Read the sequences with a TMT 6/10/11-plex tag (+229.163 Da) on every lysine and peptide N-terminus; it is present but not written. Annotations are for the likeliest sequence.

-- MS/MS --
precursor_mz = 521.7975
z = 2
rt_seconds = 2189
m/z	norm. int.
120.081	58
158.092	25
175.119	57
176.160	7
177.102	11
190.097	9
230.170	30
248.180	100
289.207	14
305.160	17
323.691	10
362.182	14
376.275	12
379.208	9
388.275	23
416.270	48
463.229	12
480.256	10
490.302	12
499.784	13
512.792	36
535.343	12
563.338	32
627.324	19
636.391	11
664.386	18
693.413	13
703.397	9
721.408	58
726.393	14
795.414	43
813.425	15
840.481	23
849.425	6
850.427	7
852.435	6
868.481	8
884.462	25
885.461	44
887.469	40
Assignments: 721.408 -> b5, 120.081 -> imm F, 175.119 -> y1, 416.270 -> b2, 512.792 -> precursor-H2O^2, 563.338 -> b3, 230.170 -> intact tag, 158.092 -> y1-NH3, 840.481 -> a6, 388.275 -> a2, 627.324 -> y5, 664.386 -> b4, 305.160 -> y2-NH3, 289.207 -> a1, 362.182 -> y3-NH3, 726.393 -> y6, 693.413 -> a5, 463.229 -> y4-NH3, 535.343 -> a3, 636.391 -> a4, 480.256 -> y4, 703.397 -> b5-H2O, 379.208 -> y3, 868.481 -> b6
What it could be:
  SVFTGFR, 0.99
Elemental formula: C46[13C]4H76N11[15N]O12
Calculated monoisotopic mass: 1041.5810 Da
Precursor error: -0.5 ppm
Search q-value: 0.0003
Protein: Phosphate carrier protein, mitochondrial (Mpcp1, Q7JUS9)
Species: Drosophila melanogaster
Measured neutral mass: 1041.580 Da
Order not fixed by the main ion series: none

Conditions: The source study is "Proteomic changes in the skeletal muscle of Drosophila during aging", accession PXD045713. organism=Drosophila melanogaster. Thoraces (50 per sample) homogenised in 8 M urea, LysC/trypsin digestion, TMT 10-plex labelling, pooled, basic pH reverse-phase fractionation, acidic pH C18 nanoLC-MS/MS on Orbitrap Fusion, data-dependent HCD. The proteins were cleaved with trypsin. The mass spectrometer used was Orbitrap Fusion, with HCD as the fragmentation method.